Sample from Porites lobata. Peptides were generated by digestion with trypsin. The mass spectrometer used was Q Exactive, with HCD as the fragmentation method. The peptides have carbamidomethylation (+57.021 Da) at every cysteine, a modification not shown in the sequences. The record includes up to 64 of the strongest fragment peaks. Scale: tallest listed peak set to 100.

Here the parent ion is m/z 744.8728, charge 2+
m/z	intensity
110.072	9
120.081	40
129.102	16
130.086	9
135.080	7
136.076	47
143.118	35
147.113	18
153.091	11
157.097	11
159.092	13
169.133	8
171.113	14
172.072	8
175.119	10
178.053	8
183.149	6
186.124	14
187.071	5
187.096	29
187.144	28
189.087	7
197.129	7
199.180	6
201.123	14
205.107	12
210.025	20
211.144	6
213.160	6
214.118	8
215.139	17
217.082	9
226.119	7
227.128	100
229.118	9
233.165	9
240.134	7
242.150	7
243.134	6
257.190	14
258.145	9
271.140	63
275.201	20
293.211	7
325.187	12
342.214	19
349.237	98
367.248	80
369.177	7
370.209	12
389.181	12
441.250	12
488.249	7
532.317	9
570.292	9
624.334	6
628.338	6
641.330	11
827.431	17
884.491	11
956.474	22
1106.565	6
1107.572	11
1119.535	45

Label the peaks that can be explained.
147.113 → y_1
441.250 → y_3
570.292 → y_4
641.330 → y_5
827.431 → y_7
956.474 → y_8
1119.535 → y_9
157.097 → b_2
271.140 → b_3
370.209 → b_4
130.086 → y_1-NH3
129.102 → a_2
342.214 → a_4
240.134 → int. SVA-H2O
258.145 → int. SVA
120.081 → imm(F)
136.076 → imm(Y)

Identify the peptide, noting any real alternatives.
#1 VGNVYESVAEFFK (0.99)